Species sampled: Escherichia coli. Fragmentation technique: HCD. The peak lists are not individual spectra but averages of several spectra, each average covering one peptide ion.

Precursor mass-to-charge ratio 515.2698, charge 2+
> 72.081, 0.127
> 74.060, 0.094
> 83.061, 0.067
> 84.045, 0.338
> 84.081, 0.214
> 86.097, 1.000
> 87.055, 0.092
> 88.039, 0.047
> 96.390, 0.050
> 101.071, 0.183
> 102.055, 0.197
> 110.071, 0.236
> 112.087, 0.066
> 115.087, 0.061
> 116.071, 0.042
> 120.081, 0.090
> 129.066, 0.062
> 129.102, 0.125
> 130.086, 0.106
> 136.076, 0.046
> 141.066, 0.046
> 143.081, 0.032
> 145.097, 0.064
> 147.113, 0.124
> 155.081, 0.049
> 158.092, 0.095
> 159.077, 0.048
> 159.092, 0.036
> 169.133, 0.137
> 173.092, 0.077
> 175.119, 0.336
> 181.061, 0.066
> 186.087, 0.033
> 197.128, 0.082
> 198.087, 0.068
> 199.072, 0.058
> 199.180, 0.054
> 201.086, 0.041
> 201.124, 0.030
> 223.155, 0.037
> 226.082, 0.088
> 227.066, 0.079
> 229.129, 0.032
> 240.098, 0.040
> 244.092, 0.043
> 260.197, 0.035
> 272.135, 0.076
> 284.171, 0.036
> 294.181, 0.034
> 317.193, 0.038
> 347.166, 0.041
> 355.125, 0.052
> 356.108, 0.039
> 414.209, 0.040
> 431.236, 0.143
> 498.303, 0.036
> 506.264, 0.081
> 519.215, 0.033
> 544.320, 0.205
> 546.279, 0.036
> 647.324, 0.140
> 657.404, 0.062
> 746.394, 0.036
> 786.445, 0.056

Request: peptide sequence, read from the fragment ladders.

Precursor m/z = 515.2698, charge = 2+, neutral mass = 1028.525 Da.

y ladder from the C-terminus, baseline water + proton = 19.018:
y1 175.119: +156.101 = R
y3 317.193: +142.074 = a mass that would fit A + A
y4 431.236: +114.043 = N
y5 544.320: +113.084 = L/I
y6 657.404: +113.084 = L/I
y7 786.445: +129.041 = E
Step from the last y ion to MH+: 243.09 = a mass that would fit D + Q, or E + N, or G + W

The steps fix [gap 243.09]ELLN[gap 142.074]R, where a mass stands for residues that they leave open. L stands for leucine or isoleucine, which have the same mass.

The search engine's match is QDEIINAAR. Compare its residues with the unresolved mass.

QD weighs 243.086, for the gap of 243.09.
AA weighs 142.074, for the gap of 142.074.
Total: 1028.525 Da calculated, 1028.525 Da from the precursor.

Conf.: 99%
Fragment annotation: 175.119 -> y1; 317.193 -> y3; 431.236 -> y4; 544.320 -> y5; 657.404 -> y6; 786.445 -> y7; 244.092 -> b2; 158.092 -> y1-NH3; 229.129 -> y2-NH3; 414.209 -> y4-NH3; 226.082 -> b2-H2O; 227.066 -> b2-NH3; 355.125 -> b3-H2O; 356.108 -> b3-NH3; 101.071 -> a1; 506.264 -> precursor-H2O^2; 115.087 -> int AA-CO; 143.081 -> int AA; 186.087 -> int NA; 84.045 -> Imm-E-H2O; 86.097 -> Imm-L/I; 87.055 -> Imm-N; 88.039 -> Imm-D; 102.055 -> Imm-E; 112.087 -> Imm-R-NH3